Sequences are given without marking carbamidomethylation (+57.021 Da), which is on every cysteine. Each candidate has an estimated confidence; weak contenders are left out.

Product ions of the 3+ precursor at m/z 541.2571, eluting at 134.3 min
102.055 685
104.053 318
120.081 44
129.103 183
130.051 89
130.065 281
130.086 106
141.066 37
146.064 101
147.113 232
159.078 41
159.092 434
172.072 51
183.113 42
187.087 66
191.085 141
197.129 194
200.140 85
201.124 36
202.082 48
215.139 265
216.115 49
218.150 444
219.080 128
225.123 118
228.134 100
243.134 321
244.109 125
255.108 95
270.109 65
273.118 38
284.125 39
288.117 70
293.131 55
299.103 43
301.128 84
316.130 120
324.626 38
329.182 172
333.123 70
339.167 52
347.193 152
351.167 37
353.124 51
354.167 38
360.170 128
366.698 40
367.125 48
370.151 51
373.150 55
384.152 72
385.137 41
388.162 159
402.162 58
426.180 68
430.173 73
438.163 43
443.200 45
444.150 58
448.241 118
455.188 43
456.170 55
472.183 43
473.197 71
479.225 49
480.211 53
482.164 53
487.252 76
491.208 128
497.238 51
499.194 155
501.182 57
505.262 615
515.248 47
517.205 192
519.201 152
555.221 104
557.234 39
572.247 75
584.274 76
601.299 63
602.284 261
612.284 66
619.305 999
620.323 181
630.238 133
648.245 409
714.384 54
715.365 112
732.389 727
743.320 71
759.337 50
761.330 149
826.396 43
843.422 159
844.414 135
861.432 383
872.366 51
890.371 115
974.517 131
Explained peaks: 147.11 y1 | 218.15 y2 | 347.19 y3 | 448.24 y4 | 505.26 y5 | 619.31 y6 | 732.39 y7 | 366.70 y7²⁺ | 861.43 y8 | 974.52 y9 | 219.08 b2 | 333.12 b4 | 519.20 b5 | 648.25 b6 | 761.33 b7 | 890.37 b8 | 129.10 y1-H2O | 130.09 y1-NH3 | 200.14 y2-H2O | 201.12 y2-NH3 | 329.18 y3-H2O | 487.25 y5-H2O | 601.30 y6-H2O | 602.28 y6-NH3 | 714.38 y7-H2O | 715.37 y7-NH3 | 843.42 y8-H2O | 630.24 b6-H2O | 743.32 b7-H2O | 872.37 b8-H2O | 191.09 a2 | 491.21 a5 | 141.07 internal-GT-H2O | 159.08 internal-GT | 172.07 internal-NG | 202.08 internal-SGG | 215.14 internal-EL-CO | 216.12 internal-GW-CO | 225.12 internal-EL-H2O | 228.13 internal-LN | 243.13 internal-EL | 244.11 internal-GW | 255.11 internal-NGT-H2O | 270.11 internal-GTE-H2O | 273.12 internal-NGT | 288.12 internal-GTE | 301.13 internal-GGW | 316.13 internal-WE | 373.15 internal-GWE | 388.16 internal-SGGW | 402.16 internal-NGTE | 430.17 internal-GGWE | 102.06 Imm-E | 104.05 Imm-M | 159.09 Imm-W
Best match: MSGGWELELNGTEAK (almost certain, 99%)
Calculated mass: 1620.7454 Da; Matched intensity: 75%; Bonds covered: 12 of 14; From protein: Complement component 1 Q subcomponent-binding protein, mitochondrial (C1QBP, Q07021); Order taken from the database: M1-S2

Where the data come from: The sample was taken from Homo sapiens. Sample conditions: material: colorectal tissue, microdissected cells (FFPE); clinical group: adenoma. Protein digestion was performed with trypsin. The spectra were recorded with HCD fragmentation.